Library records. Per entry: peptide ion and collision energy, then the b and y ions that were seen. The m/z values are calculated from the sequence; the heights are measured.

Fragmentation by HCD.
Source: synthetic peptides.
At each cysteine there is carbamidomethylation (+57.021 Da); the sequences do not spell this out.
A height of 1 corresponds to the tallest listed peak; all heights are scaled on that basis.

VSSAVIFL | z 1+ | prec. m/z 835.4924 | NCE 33
187.108 0.060 = b2,
274.140 0.030 = b3,
279.170 0.150 = y2,
345.177 1.000 = b4,
392.254 0.020 = y3,
444.245 0.490 = b5,
557.329 0.080 = b6,
704.398 0.010 = b7

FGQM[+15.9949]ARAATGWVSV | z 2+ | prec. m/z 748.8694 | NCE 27
118.086 0.050 = y1,
205.118 0.700 = y2,
304.187 0.200 = y3,
333.156 0.070 = b3,
425.205 0.020 = b8(2+),
475.729 0.070 = b9(2+),
480.191 0.040 = b4,
490.266 0.040 = y4,
504.240 0.210 = b10(2+),
547.287 0.020 = y5,
582.795 0.020 = y11(2+),
597.280 1.000 = b11(2+),
646.814 0.450 = b12(2+),
648.335 0.040 = y6,
675.335 0.020 = y13(2+),
690.330 0.200 = b13(2+),
707.329 0.070 = b6,
778.366 0.050 = b7,
849.404 0.190 = b8,
946.510 0.040 = y9,
950.451 0.180 = b9,
1007.473 0.460 = b10,
1017.548 0.030 = y10,
1164.583 0.090 = y11,
1193.552 0.580 = b11,
1292.620 0.270 = b12

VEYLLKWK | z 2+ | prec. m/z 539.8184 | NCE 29
147.113 0.130 = y1,
229.118 0.680 = b2,
333.192 0.160 = y2,
392.182 0.170 = b3,
425.763 0.360 = y6(2+),
461.287 0.150 = y3,
490.284 0.190 = y7(2+),
505.266 0.070 = b4,
574.371 0.320 = y4,
618.350 0.020 = b5,
687.455 0.260 = y5,
850.519 1.000 = y6,
932.524 0.020 = b7,
979.561 0.290 = y7

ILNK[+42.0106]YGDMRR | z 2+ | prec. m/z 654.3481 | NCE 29
175.119 0.620 = y1,
227.175 0.320 = b2,
341.218 0.110 = b3,
462.261 1.000 = y3,
484.243 0.120 = y7(2+),
511.324 0.280 = b4,
541.264 0.590 = y8(2+),
597.806 0.530 = y9(2+),
634.309 0.100 = y5,
797.372 0.110 = y6,
846.436 0.320 = b7,
1081.521 0.120 = y8,
1133.577 0.340 = b9